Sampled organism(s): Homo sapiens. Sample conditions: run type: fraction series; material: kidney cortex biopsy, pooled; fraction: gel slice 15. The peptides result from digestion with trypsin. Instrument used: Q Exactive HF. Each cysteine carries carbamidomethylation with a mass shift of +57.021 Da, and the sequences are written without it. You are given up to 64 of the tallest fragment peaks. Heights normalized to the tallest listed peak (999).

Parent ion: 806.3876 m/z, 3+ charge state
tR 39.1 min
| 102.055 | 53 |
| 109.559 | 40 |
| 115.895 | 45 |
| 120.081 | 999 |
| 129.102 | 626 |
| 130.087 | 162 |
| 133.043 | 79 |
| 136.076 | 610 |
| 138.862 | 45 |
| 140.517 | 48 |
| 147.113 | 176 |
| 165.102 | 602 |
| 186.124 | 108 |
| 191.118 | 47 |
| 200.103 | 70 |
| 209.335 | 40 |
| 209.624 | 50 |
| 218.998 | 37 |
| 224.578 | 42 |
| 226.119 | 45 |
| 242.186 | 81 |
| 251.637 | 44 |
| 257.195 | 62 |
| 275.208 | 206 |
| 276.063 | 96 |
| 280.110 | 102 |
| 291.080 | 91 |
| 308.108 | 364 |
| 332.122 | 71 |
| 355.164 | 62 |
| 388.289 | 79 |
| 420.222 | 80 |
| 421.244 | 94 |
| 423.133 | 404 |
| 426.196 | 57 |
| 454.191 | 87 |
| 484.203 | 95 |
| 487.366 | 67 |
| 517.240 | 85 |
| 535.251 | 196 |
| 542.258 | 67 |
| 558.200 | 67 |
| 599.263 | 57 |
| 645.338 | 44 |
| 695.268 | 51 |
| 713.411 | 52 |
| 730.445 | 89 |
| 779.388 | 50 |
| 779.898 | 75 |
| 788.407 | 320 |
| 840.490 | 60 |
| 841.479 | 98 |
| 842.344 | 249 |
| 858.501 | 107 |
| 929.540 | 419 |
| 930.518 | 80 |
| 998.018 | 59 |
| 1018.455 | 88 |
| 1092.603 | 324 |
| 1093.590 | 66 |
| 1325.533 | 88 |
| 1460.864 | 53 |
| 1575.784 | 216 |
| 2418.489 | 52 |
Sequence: FCDYGKAPGAEEYAQQDVLKK (confidence 99%)
Modifications: only the fixed ones; Elemental formula: C107H161N27O35S; Calculated monoisotopic mass: 2416.1369 Da; Precursor error: +1.7 ppm; Matched intensity: 75%; Bonds covered: 11 of 20; Species: Homo sapiens; Observed mass: 2416.141 Da
Explained peaks:
| 102.055 | 53 | "immonium E"
| 109.559 | 40 | "?"
| 115.895 | 45 | "?"
| 120.081 | 999 | "immonium F"
| 129.102 | 626 | "y1-H2O"
| 130.087 | 162 | "y1-NH3"
| 133.043 | 79 | "immonium C(cam)"
| 136.076 | 610 | "immonium Y"
| 138.862 | 45 | "?"
| 140.517 | 48 | "?"
| 147.113 | 176 | "y1"
| 165.102 | 602 | "?"
| 186.124 | 108 | "internal GK"
| 191.118 | 47 | "?"
| 200.103 | 70 | "internal AQ"
| 209.335 | 40 | "?"
| 209.624 | 50 | "?"
| 218.998 | 37 | "?"
| 224.578 | 42 | "?"
| 226.119 | 45 | "internal APG"
| 242.186 | 81 | "internal LK"
| 251.637 | 44 | "?"
| 257.195 | 62 | "y2-H2O"
| 275.208 | 206 | "y2"
| 276.063 | 96 | "internal CD"
| 280.110 | 102 | "a2"
| 291.080 | 91 | "?"
| 308.108 | 364 | "b2"
| 332.122 | 71 | "?"
| 355.164 | 62 | "internal PGAE"
| 388.289 | 79 | "y3"
| 420.222 | 80 | "internal YGKA"
| 421.244 | 94 | "y7-NH3²⁺"
| 423.133 | 404 | "b3"
| 426.196 | 57 | "?"
| 454.191 | 87 | "?"
| 484.203 | 95 | "internal PGAEE"
| 487.366 | 67 | "y4"
| 517.240 | 85 | "?"
| 535.251 | 196 | "?"
| 542.258 | 67 | "?"
| 558.200 | 67 | "?"
| 599.263 | 57 | "?"
| 645.338 | 44 | "?"
| 695.268 | 51 | "?"
| 713.411 | 52 | "y6-NH3"
| 730.445 | 89 | "y6"
| 779.388 | 50 | "y14-H2O²⁺"
| 779.898 | 75 | "y14-NH3²⁺"
| 788.407 | 320 | "y14²⁺"
| 840.490 | 60 | "y7-H2O"
| 841.479 | 98 | "y7-NH3"
| 842.344 | 249 | "b7"
| 858.501 | 107 | "y7"
| 929.540 | 419 | "y8"
| 930.518 | 80 | "?"
| 998.018 | 59 | "y18²⁺"
| 1018.455 | 88 | "?"
| 1092.603 | 324 | "y9"
| 1093.590 | 66 | "?"
| 1325.533 | 88 | "b12"
| 1460.864 | 53 | "?"
| 1575.784 | 216 | "y14"
| 2418.489 | 52 | "?"